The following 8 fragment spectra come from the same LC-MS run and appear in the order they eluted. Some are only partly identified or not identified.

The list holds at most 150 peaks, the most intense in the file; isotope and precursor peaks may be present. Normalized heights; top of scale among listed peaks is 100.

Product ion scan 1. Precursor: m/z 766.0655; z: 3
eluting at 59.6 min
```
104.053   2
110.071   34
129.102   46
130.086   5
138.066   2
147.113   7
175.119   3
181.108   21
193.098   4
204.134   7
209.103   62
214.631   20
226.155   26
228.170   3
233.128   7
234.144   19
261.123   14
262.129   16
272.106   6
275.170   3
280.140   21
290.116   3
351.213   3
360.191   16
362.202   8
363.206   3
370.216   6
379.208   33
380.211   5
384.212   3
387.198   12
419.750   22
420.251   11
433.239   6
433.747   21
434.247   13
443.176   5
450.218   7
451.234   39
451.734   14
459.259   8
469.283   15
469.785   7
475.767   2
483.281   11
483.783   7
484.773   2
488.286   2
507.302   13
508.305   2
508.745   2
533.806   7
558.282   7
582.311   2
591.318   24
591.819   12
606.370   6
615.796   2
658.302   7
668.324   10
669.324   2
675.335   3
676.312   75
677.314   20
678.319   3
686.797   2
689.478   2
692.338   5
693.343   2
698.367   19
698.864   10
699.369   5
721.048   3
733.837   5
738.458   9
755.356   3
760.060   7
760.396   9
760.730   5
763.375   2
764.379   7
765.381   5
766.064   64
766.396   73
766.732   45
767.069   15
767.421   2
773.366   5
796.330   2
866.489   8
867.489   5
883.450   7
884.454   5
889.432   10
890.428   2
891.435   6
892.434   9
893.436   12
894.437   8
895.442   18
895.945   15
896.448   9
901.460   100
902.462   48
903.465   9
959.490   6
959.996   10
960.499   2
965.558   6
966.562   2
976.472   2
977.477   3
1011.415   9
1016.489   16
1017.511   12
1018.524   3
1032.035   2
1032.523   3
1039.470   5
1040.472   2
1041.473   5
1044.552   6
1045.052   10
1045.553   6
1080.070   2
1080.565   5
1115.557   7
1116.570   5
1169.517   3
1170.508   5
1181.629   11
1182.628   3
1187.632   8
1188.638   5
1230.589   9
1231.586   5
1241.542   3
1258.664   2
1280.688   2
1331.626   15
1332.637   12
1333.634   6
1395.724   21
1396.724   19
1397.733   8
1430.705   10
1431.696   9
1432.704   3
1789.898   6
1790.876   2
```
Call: HAAVKPYVVTDVDPKPT(fo)SESK (good, 85%) / something unlisted (speculative, 15%)
What each peak is:
mz,ion
901.460,y8
676.312,y6
766.396,prec^3 13C
766.064,prec^3
209.103,b2
902.462,y8 13C
129.102,y1-H2O
766.732,prec^3 13C2
451.234,y8^2
110.071,immonium H
379.208,b4
226.155,internal KP
591.318,b11^2
181.108,a2
280.140,b3
433.747,b8^2
1395.724,b13
677.314,y6 13C
1396.724,b13 13C
234.144,y2
698.367,b13^2
895.442,y16^2
360.191,internal PYV
262.129,b3-H2O
1016.489,y9
895.945,y16^2 13C
767.069,prec^3 13C3
1331.626,y12
451.734,y8^2 13C
261.123,internal PY
434.247,b8^2 13C
507.302,b5
1332.637,y12 13C
591.819,b11^2 13C
1181.629,b11
483.281,b9^2
959.996,y17^2 13C
1430.705,y13
668.324,internal PKPT(fo)SE
1045.052,y19^2 13C
698.864,b13^2 13C
1431.696,y13 13C
1230.589,y11
896.448,y16^2 13C2
760.396,prec-H2O^3 13C
903.465,y8 13C2
866.489,b8
1397.733,b13 13C2
459.259,internal PYVV
483.783,b9^2 13C
658.302,y6-H2O
533.806,b10^2
1115.557,y10
450.218,y4
760.060,prec-H2O^3
883.450,y8-H2O
233.128,internal PY-CO
147.113,y1
558.282,y10^2
965.558,b9
1045.553,y19^2 13C2
959.490,y17^2
1789.898,y16
1333.634,y12 13C2
1044.552,y19^2
867.489,b8 13C
884.454,y8-H2O 13C
1080.565,y20^2 13C
380.211,b4 13C
130.086,y1-NH3
760.730,prec-H2O^3 13C2
699.369,b13^2 13C2
1231.586,y11 13C
443.176,internal PT(fo)SE
384.212,b7^2
351.213,a4
678.319,y6 13C2
1182.628,b11 13C
675.335,internal PYVVTD
228.170,internal VK
1432.704,y13 13C2
669.324,internal PKPT(fo)SE 13C
615.796,y11^2
488.286,internal VKPY
1080.070,y20^2
1032.035,b19^2
508.305,b5 13C
582.311,b11-H2O^2
966.562,b9 13C
1280.688,b12
508.745,y9^2
960.499,y17^2 13C2

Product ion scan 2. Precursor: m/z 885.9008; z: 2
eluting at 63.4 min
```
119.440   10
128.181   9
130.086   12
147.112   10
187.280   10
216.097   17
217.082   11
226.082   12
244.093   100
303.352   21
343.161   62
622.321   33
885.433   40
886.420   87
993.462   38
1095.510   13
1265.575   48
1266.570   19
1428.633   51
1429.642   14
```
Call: NEVYGNTGGQESGMSIK (good, 90%)
What each peak is:
mz,ion
244.093,b2
343.161,b3
1428.633,y14
1265.575,y13
993.462,y10
622.321,y6
1266.570,y13 13C
216.097,a2
1429.642,y14 13C
130.086,y1-NH3
226.082,b2-H2O
217.082,internal ES
147.112,y1

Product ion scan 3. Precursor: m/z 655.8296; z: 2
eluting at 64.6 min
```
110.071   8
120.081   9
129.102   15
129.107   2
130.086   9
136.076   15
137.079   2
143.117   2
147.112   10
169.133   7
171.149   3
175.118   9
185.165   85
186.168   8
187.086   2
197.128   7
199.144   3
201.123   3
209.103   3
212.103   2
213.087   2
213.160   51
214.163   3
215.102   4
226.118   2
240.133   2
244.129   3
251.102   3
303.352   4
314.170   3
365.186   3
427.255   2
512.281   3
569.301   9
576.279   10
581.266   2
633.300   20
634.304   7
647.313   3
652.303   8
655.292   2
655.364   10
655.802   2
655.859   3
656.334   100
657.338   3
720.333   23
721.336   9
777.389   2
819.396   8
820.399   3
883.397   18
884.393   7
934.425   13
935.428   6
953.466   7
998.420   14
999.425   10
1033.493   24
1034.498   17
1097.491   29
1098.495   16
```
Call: IVVDYSGPNM(ox)AK via the M+1 peak (firm, 98%)
What each peak is:
mz,ion
656.334,y7-CH4SO
185.165,a2
213.160,b2
1097.491,y10
1033.493,y10-CH4SO
720.333,y7
633.300,y6
883.397,y8
1034.498,y10-CH4SO 13C
1098.495,y10 13C
129.102,y1-H2O
136.076,immonium Y
998.420,y9
934.425,y9-CH4SO
576.279,y5
999.425,y9 13C
147.112,y1
569.301,y6-CH4SO
721.336,y7 13C
130.086,y1-NH3
819.396,y8-CH4SO
186.168,a2 13C
884.393,y8 13C
634.304,y6 13C
935.428,y9-CH4SO 13C
215.102,internal VD
314.170,internal VVD
201.123,y2-NH3
820.399,y8-CH4SO 13C
214.163,b2 13C
251.102,internal YS
199.144,internal VV
171.149,internal VV-CO
657.338,y7-CH4SO 13C
512.281,y5-CH4SO
365.186,y3
427.255,b4
137.079,immonium Y 13C
212.103,internal PN

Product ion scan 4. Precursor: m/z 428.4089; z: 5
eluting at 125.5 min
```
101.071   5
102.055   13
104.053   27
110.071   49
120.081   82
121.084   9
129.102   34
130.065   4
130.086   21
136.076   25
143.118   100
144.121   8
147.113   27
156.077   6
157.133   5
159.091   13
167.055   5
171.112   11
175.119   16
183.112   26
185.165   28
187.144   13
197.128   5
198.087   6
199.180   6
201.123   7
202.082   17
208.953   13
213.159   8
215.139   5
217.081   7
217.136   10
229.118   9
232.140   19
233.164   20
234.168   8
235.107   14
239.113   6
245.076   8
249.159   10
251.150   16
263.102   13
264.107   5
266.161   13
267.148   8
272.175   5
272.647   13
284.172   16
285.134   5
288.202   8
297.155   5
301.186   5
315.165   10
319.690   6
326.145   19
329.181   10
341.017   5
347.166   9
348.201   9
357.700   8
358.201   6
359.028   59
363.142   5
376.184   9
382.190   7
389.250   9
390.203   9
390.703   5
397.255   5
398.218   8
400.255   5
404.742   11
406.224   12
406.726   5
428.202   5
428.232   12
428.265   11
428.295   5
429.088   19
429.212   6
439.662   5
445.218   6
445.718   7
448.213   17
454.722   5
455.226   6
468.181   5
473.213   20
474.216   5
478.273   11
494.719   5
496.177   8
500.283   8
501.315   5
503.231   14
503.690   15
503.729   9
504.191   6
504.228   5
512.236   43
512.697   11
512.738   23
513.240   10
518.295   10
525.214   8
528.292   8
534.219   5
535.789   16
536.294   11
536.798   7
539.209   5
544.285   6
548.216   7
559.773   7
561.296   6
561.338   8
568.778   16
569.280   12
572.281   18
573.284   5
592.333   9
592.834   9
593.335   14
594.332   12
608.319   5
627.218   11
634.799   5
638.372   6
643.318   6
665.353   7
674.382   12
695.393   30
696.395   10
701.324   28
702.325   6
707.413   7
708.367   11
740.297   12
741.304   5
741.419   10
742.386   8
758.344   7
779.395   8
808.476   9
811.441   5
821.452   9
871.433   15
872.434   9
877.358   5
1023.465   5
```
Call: unassigned

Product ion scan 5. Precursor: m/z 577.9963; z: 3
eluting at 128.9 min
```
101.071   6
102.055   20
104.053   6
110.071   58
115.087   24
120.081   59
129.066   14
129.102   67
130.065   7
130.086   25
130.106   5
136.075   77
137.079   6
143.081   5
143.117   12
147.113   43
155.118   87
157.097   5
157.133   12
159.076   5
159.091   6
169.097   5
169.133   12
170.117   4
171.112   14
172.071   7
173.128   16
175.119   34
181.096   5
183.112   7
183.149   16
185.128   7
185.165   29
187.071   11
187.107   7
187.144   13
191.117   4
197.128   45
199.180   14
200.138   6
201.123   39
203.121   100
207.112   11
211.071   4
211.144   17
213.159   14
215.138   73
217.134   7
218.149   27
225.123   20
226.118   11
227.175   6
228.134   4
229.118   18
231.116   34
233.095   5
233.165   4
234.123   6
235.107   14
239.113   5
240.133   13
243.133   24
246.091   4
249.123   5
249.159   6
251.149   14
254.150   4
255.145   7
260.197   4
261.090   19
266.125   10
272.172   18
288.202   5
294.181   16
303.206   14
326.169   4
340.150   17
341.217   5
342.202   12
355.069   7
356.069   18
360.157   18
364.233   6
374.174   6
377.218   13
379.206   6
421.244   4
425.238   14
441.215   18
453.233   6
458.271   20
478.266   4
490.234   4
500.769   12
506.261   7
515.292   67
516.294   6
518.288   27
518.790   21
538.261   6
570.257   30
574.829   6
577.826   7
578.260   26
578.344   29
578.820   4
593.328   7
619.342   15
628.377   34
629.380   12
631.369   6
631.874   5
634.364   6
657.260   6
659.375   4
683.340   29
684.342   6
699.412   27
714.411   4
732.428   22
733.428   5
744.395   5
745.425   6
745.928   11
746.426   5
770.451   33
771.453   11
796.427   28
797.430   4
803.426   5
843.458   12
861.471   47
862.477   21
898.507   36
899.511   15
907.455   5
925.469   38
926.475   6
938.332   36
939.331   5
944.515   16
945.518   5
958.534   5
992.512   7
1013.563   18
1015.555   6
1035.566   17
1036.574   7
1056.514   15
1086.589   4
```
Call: unidentified

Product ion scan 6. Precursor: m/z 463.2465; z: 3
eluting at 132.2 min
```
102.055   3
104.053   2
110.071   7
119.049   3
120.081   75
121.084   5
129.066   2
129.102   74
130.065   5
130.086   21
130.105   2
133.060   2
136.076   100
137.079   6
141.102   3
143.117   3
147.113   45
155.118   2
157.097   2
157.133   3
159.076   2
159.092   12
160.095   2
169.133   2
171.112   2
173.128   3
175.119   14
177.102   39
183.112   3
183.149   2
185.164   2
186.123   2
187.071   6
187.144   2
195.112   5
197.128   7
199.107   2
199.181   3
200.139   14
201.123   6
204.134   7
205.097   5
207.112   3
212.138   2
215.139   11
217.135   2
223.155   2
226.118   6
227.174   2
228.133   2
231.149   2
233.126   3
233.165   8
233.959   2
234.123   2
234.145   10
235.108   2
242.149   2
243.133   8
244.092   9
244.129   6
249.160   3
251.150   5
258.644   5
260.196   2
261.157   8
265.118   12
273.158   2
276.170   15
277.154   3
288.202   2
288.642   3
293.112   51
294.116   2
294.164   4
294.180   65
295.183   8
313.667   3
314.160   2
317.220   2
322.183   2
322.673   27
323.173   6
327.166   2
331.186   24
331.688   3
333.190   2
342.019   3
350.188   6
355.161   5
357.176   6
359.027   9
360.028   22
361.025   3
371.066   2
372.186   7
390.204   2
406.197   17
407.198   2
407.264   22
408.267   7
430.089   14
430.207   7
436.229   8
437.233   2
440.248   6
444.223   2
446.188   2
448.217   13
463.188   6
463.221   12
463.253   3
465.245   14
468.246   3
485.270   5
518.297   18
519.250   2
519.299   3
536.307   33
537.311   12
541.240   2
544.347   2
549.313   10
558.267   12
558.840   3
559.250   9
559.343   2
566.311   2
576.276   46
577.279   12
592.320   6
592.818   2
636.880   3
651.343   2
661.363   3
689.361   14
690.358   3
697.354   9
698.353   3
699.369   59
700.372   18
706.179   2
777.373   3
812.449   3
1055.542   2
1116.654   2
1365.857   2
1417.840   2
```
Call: not identified

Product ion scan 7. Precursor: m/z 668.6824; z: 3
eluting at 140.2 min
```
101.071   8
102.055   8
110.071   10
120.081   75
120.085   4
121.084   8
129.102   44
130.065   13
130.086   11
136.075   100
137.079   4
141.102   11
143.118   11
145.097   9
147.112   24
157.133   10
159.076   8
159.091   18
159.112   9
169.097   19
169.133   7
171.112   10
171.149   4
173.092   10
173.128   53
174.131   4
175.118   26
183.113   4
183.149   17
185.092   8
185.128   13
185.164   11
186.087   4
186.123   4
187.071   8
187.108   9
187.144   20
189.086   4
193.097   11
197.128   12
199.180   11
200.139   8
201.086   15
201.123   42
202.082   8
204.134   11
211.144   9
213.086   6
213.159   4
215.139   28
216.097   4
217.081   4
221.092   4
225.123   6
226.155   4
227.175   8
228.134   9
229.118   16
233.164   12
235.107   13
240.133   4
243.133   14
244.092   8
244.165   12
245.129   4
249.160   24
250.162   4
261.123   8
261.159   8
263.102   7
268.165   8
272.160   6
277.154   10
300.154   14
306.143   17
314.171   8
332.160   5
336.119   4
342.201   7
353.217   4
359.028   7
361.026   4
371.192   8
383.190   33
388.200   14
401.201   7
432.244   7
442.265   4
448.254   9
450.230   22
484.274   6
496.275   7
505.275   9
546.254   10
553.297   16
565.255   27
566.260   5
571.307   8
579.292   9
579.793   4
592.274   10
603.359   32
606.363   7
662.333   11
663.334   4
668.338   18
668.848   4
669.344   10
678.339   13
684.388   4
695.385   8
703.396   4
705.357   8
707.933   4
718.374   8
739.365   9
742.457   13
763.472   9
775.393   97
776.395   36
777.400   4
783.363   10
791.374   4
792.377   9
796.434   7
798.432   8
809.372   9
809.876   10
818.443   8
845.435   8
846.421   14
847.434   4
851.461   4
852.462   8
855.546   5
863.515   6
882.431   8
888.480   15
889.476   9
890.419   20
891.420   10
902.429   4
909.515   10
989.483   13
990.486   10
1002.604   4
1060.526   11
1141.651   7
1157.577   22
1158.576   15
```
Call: AISELGIYPAVDPLDSTSR (tentative, 45%) / SIAELGIYPAVDPLDSTSR (tentative, 45%)
What each peak is (top candidate):
mz,ion
136.075,immonium Y
775.393,y7
776.395,y7 13C
383.190,b4-H2O
565.255,y5
175.118,y1
1157.577,y11
450.230,y4
890.419,y8
553.297,b6-H2O
1158.576,y11 13C
300.154,internal ELG
388.200,y7^2
678.339,y6
185.128,b2
989.483,y9
244.165,a3
1060.526,y10
990.486,y9 13C
157.133,a2
891.420,y8 13C
579.292,y11^2
571.307,b6
102.055,immonium E
268.165,internal PAV
496.275,b5-H2O
401.201,b4
272.160,b3
332.160,internal YPA
566.260,y5 13C
777.400,y7 13C2
137.079,immonium Y 13C
579.793,y11^2 13C
684.388,b7

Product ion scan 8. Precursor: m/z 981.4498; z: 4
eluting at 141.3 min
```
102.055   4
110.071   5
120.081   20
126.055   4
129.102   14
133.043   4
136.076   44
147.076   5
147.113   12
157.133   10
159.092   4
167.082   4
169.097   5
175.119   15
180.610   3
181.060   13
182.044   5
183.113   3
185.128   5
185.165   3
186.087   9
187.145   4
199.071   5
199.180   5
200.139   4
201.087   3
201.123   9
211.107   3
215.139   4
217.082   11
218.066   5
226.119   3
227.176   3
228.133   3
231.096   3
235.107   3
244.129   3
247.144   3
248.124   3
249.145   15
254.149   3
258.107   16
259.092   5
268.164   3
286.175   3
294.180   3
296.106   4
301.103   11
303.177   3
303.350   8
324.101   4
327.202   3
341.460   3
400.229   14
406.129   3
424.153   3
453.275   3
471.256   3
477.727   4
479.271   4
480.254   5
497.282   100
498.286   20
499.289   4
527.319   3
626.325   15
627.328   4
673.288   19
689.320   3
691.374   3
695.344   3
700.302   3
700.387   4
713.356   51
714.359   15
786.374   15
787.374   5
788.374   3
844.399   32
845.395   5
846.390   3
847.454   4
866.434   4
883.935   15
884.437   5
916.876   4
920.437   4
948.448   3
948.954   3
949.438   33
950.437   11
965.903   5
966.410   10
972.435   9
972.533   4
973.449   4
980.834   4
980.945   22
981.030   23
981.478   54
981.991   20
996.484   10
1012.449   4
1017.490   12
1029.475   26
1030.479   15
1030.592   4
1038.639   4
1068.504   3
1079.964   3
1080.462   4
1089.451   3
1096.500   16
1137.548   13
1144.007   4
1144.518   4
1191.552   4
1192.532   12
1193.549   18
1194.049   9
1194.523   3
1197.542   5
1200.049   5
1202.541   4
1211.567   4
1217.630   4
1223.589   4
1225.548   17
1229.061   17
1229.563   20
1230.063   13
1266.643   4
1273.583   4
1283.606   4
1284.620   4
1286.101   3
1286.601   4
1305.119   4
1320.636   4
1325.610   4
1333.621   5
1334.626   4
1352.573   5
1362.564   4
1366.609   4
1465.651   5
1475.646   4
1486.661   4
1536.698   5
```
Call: TREGNDLYFEM(ox)EESNVLDKVALC(cam)YGQMSEPPGAR via the M+1 peak (firm, 99%)
What each peak is:
mz,ion
497.282,y5
713.356,y7
136.076,immonium Y
949.438,b8
844.399,y8
1029.475,y10
498.286,y5 13C
1229.563,b21^2 13C
120.081,immonium F
673.288,b6
1193.549,b20^2
1225.548,b10
1229.061,b21^2
1096.500,b9
1030.479,y10 13C
249.145,y5^2
626.325,y6
175.119,y1
786.374,b7
714.359,y7 13C
400.229,y4
1137.548,y21-H2O^2
1230.063,b21^2 13C2
1192.532,y11
217.082,internal ES
950.437,b8 13C
157.133,internal AL-CO
996.484,y18^2
966.410,b16^2 13C
1194.049,b20^2 13C
186.087,internal GQ
787.374,b7 13C
1465.651,y13
185.128,internal AL
259.092,internal EE
199.071,internal ES-H2O
1352.573,y12
965.903,b16^2
845.395,y8 13C
1536.698,y14
480.254,y5-NH3
296.106,internal C(cam)Y-CO
627.328,y6 13C
1080.462,b18^2 13C
102.055,immonium E
1475.646,b25^2
1012.449,y10-NH3
1144.518,b19^2 13C
324.101,internal C(cam)Y
1144.007,b19^2
499.289,y5 13C2
133.043,immonium C(cam)
477.727,y9-H2O^2
231.096,internal EE-CO
1068.504,a9
1079.964,b18^2
788.374,b7 13C2
303.177,y3
695.344,y7-H2O
424.153,internal FEM(ox)
244.129,internal DK
226.119,internal PGA
406.129,internal EM(ox)E
327.202,internal NVL

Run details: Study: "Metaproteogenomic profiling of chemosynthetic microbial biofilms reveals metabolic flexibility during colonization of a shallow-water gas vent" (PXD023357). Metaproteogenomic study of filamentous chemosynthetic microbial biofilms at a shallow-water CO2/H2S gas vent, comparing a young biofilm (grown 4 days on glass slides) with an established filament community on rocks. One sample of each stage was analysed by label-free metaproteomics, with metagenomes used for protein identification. Proteins extracted in Laemmli buffer with DTT, sonication, 95 °C, then urea; SDS-PAGE in-gel tryptic digest; label-free nanoLC-MS/MS on C18 with Q Exactive HF, data-dependent top-20 HCD; X!Tandem search against metagenomes. Sample conditions: organism: microbial mat metagenome (Epsilon- and Gammaproteobacteria); material: filamentous microbial biofilm; setting: shallow-water marine gas vent, about 3 m depth; extract: total protein, Laemmli buffer and urea, in-gel trypsin digest; method: label-free nanoLC-MS/MS, C18, Q Exactive HF, data-dependent acquisition. Protein digestion was performed with trypsin.